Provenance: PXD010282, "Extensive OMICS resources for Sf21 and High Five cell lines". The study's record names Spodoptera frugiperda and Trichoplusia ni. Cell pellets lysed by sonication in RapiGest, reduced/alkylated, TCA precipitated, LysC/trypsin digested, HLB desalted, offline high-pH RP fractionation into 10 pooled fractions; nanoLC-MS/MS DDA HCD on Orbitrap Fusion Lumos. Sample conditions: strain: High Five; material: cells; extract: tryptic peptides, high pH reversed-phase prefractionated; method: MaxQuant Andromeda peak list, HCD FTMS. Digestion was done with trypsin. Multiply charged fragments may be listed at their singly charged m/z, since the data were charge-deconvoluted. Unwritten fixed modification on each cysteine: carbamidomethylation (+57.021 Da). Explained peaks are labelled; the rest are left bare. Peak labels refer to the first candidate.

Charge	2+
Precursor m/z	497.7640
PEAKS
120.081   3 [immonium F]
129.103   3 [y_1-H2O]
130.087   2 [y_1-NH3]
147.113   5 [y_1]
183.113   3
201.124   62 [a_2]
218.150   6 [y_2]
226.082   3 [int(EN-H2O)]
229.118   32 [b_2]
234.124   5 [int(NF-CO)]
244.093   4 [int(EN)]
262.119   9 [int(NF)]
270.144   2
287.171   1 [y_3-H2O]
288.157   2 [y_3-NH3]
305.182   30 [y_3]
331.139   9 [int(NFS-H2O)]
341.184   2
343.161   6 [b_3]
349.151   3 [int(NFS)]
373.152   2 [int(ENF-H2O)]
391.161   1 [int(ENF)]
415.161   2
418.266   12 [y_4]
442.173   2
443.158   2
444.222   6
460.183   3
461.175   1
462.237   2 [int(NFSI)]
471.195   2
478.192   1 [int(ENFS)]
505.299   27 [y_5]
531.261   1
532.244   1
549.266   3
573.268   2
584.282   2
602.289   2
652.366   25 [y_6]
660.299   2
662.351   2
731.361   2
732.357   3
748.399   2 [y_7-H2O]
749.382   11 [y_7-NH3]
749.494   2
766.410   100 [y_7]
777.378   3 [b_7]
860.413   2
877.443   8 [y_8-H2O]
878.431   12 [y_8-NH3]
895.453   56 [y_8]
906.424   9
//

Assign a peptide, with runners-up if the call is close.
VENFSISAK
Chance of being right: 99%
Other possibilities: none

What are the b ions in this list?
b2, b3 and b7.